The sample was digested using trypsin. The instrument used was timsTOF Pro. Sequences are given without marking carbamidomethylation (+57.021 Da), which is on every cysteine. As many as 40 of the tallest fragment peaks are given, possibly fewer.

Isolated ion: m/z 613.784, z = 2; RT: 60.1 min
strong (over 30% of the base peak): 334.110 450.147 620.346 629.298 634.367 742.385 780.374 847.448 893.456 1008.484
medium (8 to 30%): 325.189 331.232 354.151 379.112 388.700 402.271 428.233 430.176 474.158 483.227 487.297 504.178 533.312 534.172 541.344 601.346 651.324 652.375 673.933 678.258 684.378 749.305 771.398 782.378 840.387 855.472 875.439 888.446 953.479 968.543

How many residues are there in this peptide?
Residue count: 11.

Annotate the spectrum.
{"y3 +ALK": 331.232, "y4 +A": 402.271, "y5 +M": 533.312, "y6 +S": 620.346, "y7 +C": 780.374, "y8 +L": 893.456, "y9 +D": 1008.484, "b3 +SMD": 334.110, "y8-H2O": 875.439, "int CSM": 379.112, "int CSMA": 450.147}

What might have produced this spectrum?
  SMDLCSMAALK, probability 0.99

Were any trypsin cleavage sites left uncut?
No.

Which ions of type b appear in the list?
b3.

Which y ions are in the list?
y3, y4, y5, y6, y7, y8 and y9.

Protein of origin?
Complement component 6, duplicate 2 (LOC116034818, A0A8D0DE00, Sander lucioperca), residues 940 to 950.